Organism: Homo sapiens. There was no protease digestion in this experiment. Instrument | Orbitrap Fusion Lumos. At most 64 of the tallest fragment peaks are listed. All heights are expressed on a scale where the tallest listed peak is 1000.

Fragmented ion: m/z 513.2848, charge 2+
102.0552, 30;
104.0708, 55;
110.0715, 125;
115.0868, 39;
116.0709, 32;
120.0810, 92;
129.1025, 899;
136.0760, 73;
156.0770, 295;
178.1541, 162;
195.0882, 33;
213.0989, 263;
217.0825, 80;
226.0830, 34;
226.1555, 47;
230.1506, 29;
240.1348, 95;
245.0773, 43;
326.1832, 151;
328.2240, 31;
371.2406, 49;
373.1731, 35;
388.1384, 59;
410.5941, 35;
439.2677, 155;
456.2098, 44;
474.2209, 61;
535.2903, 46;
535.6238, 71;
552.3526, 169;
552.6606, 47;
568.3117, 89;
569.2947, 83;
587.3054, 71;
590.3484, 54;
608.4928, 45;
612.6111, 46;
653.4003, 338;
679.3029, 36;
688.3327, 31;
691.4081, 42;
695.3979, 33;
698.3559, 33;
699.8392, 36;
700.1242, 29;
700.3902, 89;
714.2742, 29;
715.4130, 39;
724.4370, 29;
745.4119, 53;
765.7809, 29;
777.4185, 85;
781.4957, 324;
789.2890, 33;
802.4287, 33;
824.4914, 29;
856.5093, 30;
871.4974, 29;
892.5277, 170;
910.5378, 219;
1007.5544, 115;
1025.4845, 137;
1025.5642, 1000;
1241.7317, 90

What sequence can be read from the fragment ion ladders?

Precursor m/z 513.2848, charge 2+, neutral mass 1024.555 Da.

y-ion series, C-terminus onward, starting at 19.018 (water plus a proton):
y1 156.0770: +137.0592 = H
y2 213.0989: +57.0219 = G
y3 326.1832: +113.0843 = L/I
y4 439.2677: +113.0845 = L/I
y5 552.3526: +113.0849 = L/I
y6 653.4003: +101.0477 = T
y7 781.4957: +128.0954 = K
y8 910.5378: +129.0421 = E
Mass difference, last y ion to MH+: 115.02 = D

b series from the N-terminal end, starting value H+ (1.007):
b2 245.0773: +244.0700 = a gap (could be D + E, or M(+15.99) + P, in either order)
b3 373.1731: +128.0958 = K
b4 474.2209: +101.0478 = T
b5 587.3054: +113.0845 = L/I
b6 700.3902: +113.0848 = L/I
Interval from the last b ion to the full peptide (MH+ less H2O): 307.16 = unidentified residues

The assignment is DEKTIIIGH, and calculation gives its mass as 1024.555 Da. Note that the steps do not separate L from I.

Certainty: 99%
Explained peaks:
102.06 immonium E
110.07 immonium H
156.08 y1
195.09 y2-H2O
213.10 y2
217.08 a2
245.08 b2
326.18 y3
328.22 int. TII
373.17 b3
439.27 y4
456.21 b4-H2O
474.22 b4
552.35 y5
569.29 b5-H2O
587.31 b5
653.40 y6
700.39 b6
781.50 y7
892.53 y8-H2O
910.54 y8
1025.56 prec